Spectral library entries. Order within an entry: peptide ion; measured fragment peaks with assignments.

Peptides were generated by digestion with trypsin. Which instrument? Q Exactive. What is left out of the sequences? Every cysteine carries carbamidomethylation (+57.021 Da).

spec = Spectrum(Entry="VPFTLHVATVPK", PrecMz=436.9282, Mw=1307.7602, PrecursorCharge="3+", data=[
    (120.081, 100, "imm F"),
    (124.112, 6),
    (128.107, 12),
    (129.102, 72, "y1-H2O"),
    (130.086, 38, "y1-NH3"),
    (136.076, 21),
    (147.113, 59, "y1"),
    (155.081, 6),
    (159.092, 28),
    (169.134, 61, "a2"),
    (173.129, 15),
    (175.119, 24),
    (187.144, 9),
    (197.128, 9, "b2"),
    (200.140, 6),
    (201.123, 8),
    (217.135, 43),
    (218.153, 10),
    (219.113, 6),
    (226.120, 10),
    (226.155, 24, "y2-H2O"),
    (235.107, 14),
    (237.136, 14),
    (244.166, 96, "y2"),
    (245.129, 19),
    (251.151, 6),
    (254.150, 6),
    (267.116, 15),
    (267.149, 8),
    (285.134, 6),
    (295.111, 18),
    (295.145, 9),
    (298.662, 15),
    (328.167, 6, "int(PFT-H2O)"),
    (333.192, 28),
    (336.693, 14),
    (346.176, 14, "int(PFT)"),
    (348.199, 7, "b6 2+"),
    (352.198, 9, "int(TLH)"),
    (365.217, 8),
    (376.227, 12, "y7 2+"),
    (383.717, 6),
    (391.210, 7),
    (425.235, 21),
    (447.269, 7),
    (459.260, 6, "int(PFTL)"),
    (464.235, 6),
    (499.267, 7, "int(FTLH)"),
    (512.285, 7),
    (515.317, 13, "y5"),
    (568.322, 8),
    (575.326, 7),
    (596.316, 14, "int(PFTLH)"),
    (605.338, 10),
    (609.336, 7),
    (610.338, 10),
    (614.388, 9, "y6"),
    (627.291, 6),
    (659.356, 6),
    (672.381, 14),
    (695.392, 9, "b6"),
    (751.444, 7, "y7"),
    (752.413, 9),
    (849.459, 11)
])
Certainty: firm